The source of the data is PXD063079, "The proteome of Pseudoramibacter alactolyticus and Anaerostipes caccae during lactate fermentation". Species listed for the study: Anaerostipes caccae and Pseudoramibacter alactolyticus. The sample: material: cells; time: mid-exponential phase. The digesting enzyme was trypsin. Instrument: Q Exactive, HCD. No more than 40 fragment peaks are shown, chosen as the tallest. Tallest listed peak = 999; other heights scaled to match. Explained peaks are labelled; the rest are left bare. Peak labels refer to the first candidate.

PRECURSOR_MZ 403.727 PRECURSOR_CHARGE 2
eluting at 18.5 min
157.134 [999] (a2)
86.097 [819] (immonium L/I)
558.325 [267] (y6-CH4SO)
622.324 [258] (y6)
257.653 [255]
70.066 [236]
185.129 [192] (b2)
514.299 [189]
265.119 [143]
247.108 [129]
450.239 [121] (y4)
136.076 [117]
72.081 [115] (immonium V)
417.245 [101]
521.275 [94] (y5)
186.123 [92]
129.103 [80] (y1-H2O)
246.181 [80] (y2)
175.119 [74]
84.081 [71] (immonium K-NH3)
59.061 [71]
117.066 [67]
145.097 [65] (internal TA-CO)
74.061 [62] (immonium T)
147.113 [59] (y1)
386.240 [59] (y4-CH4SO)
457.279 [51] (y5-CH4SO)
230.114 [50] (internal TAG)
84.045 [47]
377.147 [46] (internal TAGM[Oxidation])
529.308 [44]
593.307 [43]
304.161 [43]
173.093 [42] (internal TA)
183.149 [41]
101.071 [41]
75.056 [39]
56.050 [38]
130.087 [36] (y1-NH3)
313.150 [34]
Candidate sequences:
* AITAGM[Oxidation]VK (0.99)
PTMs: oxidation on M6
Monoisotopic mass: 805.4368 Da
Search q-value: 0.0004
Source protein: Elongation factor Ts (tsf, B0MDL8)
Residues: 2-9
Species: Anaerostipes caccae
Residues the ladder does not order: A1-I2, G5-M6